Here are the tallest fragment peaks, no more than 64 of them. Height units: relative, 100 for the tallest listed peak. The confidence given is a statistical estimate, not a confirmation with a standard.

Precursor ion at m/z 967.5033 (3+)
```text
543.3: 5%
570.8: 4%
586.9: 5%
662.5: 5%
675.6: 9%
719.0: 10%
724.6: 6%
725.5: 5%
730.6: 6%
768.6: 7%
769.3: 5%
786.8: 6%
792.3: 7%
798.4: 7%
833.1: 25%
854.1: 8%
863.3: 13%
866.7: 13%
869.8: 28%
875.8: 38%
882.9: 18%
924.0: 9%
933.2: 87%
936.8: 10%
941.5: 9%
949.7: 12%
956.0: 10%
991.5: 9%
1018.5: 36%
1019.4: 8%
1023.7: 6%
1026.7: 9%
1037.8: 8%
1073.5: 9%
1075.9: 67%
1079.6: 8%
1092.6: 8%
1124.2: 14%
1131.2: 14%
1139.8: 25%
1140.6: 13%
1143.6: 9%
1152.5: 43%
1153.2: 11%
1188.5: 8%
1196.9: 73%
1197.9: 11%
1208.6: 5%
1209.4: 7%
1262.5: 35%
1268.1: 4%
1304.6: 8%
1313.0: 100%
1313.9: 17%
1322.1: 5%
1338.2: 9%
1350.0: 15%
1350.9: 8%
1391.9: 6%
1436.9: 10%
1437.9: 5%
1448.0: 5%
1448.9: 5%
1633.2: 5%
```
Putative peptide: YITMNQDGITVEVSPLLINHYGTVSK(+8)
Probability: 0.99
PTMs: a heavy SILAC label on K26
Formula: C123[13C]6H206N30[15N]2O41S
Theoretical neutral mass: 2899.4881 Da
Error: -0.0 ppm
Taxon: Staphylococcus aureus
Explained peaks: 662.5: y(6) | 675.6: y(12) 2+ | 719.0: y(13) 2+ | 768.6: y(14) 2+ | 798.4: y(22) 3+ | 833.1: y(15) 2+ | 866.7: b(7) | 875.8: y(24) 3+ | 882.9: y(16) 2+ | 933.2: y(17) 2+ | 1018.5: y(19) 2+ | 1026.7: y(9) | 1075.9: y(20) 2+ | 1139.8: y(10) | 1196.9: y(22) 2+ | 1262.5: y(23) 2+ | 1313.0: y(24) 2+ | 1350.0: y(12) | 1350.9: y(12) isotope | 1436.9: y(13) | 1437.9: y(13) isotope

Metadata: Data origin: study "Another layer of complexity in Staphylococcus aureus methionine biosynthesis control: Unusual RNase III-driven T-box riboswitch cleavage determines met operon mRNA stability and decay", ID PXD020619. Organism(s): Staphylococcus aureus subsp. aureus str. Newman. Conditions of this sample: strain: Newman; material: cells; medium: chemically defined medium without methionine; treatment: methionine addition after methionine deprivation; dose: 10 mM methionine. Digested with trypsin. Expect fragment mass errors of up to 0.5 m/z.